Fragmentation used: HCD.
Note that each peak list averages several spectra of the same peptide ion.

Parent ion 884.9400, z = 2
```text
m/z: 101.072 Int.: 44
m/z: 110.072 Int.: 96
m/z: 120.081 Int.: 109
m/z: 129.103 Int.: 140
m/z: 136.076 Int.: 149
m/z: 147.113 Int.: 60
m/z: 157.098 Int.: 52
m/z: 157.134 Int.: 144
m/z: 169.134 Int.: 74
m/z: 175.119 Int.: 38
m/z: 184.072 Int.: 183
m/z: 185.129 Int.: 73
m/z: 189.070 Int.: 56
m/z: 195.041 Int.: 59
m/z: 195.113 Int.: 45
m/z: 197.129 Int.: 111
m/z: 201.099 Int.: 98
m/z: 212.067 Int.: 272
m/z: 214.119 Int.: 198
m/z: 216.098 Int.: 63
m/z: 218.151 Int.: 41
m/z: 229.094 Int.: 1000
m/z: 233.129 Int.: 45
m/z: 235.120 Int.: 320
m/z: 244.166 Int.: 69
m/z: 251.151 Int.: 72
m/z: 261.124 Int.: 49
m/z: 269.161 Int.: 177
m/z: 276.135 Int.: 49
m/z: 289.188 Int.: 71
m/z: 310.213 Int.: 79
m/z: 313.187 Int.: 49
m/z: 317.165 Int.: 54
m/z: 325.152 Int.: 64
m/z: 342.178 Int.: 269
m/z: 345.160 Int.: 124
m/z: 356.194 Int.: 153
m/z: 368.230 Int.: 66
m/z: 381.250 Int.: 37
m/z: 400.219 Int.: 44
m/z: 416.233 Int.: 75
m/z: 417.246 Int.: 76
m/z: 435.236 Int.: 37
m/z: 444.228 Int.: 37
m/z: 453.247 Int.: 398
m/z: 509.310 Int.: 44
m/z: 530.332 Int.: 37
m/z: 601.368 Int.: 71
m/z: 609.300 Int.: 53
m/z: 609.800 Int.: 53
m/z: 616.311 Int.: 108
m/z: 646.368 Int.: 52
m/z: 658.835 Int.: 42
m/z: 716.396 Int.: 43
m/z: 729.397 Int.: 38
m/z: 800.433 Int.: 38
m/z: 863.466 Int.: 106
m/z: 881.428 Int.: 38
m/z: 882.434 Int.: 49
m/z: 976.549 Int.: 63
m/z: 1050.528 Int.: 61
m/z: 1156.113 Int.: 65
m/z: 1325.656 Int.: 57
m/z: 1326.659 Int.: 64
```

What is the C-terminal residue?
Serine, S.

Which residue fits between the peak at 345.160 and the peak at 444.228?
Between the peaks lies a gap of 99.068, matching valine (V), for which the residue mass is 99.068.

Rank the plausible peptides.
GVGMVFQSYALYPHLS
Reliability: confident

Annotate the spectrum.
- 101.072: immonium Q
- 110.072: immonium H
- 120.081: immonium F
- 129.103: a(2)
- 136.076: immonium Y
- 157.098: b(2)
- 214.119: b(3)
- 317.165: a(4)
- 345.160: b(4)
- 356.194: y(3)
- 416.233: a(5)
- 435.236: y(4)-H2O
- 444.228: b(5)
- 453.247: y(4)
- 616.311: y(5)
- 729.397: y(6)
- 800.433: y(7)
- 1050.528: y(9)
- 1325.656: y(11)
- 1326.659: y(11) iso1

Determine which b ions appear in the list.
b2, b3, b4 and b5.

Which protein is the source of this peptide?
Maltose/maltodextrin import ATP-binding protein MalK (malK, P68187), residues 76 to 91.

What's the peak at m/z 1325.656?
m/z 1325.656 represents y(11), namely the last 11 residues (FQSYALYPHLS), charge 1+.

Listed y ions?
y3, y4, y5, y6, y7, y9 and y11.